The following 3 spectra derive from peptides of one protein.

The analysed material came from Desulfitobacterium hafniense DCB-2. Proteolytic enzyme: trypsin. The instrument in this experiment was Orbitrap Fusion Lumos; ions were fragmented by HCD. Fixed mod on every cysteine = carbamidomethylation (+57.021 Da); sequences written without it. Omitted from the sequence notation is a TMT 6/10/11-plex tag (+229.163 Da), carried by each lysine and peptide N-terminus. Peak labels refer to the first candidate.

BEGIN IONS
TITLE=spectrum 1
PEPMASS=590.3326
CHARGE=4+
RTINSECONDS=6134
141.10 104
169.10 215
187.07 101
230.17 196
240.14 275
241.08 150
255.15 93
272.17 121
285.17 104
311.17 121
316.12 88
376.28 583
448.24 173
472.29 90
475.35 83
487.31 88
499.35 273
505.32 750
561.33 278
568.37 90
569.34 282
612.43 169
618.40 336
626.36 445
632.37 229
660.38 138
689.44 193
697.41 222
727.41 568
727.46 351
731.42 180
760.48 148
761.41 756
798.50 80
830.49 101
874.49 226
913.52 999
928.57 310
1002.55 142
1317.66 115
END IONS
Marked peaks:
376.28 y1
505.32 y2
618.40 y3
689.44 y4
760.48 y5
928.57 y7
448.24 b2
561.33 b3
632.37 b4
761.41 b5
874.49 b6
1002.55 b7
1317.66 b10
487.31 y2-H2O
568.37 b4-CH4SO
697.41 b5-CH4SO
141.10 int(PA-CO)
169.10 int(PA)
187.07 int(EG)
240.14 int(PAA)
311.17 int(PAAA)
316.12 int(EEG)
230.17 tag ion
Assignment: AM(ox)LAELQEEGIPAAALEK
Estimated probability: 0.99

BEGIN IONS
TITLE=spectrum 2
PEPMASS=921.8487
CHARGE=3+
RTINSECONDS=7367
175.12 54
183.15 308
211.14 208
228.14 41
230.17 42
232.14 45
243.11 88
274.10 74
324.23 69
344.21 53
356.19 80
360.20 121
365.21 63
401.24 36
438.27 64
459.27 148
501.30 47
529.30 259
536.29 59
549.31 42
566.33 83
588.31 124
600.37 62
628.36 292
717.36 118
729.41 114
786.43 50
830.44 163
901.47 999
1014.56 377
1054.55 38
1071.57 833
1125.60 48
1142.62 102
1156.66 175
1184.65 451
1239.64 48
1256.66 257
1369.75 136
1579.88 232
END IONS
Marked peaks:
175.12 y1
232.14 y2
360.20 y4
459.27 y5
588.31 y6
717.36 y7
830.44 y8
1142.62 y11
1256.66 y12
1369.75 y13
1579.88 y15
344.21 b1
401.24 b2
529.30 b3
628.36 b4
729.41 b5
786.43 b6
901.47 b7
1014.56 b8
1071.57 b9
1184.65 b10
1125.60 y11-NH3
1239.64 y12-NH3
1054.55 b9-NH3
501.30 a3
600.37 a4
1156.66 a10
183.15 int(LP-CO)
211.14 int(LP)
228.14 int(QV)
243.11 int(NQ)
274.10 int(TGD)
324.23 int(LPI)
356.19 int(LNQ)
438.27 int(PILN)
566.33 int(PILNQ)
230.17 tag ion
Assignment: NGQVTGDLGLPILNQIALEEVGAGR
Estimated probability: 0.99

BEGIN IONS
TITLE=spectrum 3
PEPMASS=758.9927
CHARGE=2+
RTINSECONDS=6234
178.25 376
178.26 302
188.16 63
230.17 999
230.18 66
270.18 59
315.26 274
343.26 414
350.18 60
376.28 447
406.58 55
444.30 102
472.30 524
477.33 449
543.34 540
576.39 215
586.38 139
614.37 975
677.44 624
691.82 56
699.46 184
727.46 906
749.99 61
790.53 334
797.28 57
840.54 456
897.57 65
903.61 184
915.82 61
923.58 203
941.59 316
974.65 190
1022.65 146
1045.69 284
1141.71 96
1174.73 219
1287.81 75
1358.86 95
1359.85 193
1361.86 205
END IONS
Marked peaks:
376.28 y1
477.33 y2
576.39 y3
677.44 y4
790.53 y5
903.61 y6
974.65 y7
1045.69 y8
1174.73 y9
343.26 b1
472.30 b2
543.34 b3
614.37 b4
727.46 b5
840.54 b6
941.59 b7
1141.71 b9
923.58 b7-H2O
1022.65 b8-H2O
315.26 a1
444.30 a2
586.38 a4
699.46 a5
749.99 precursor-H2O 2+
230.17 tag ion
Assignment: LEAALITVTK
Estimated probability: 0.99

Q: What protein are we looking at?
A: Xanthine dehydrogenase (Dhaf_3138, B8G0A0).

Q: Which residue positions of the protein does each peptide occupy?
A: LEAALITVTK (17-26), NGQVTGDLGLPILNQIALEEVGAGR (150-174), AMLAELQEEGIPAAALEK (312-329).

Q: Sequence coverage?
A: They cover 13% of the protein, 53 of its 398 residues.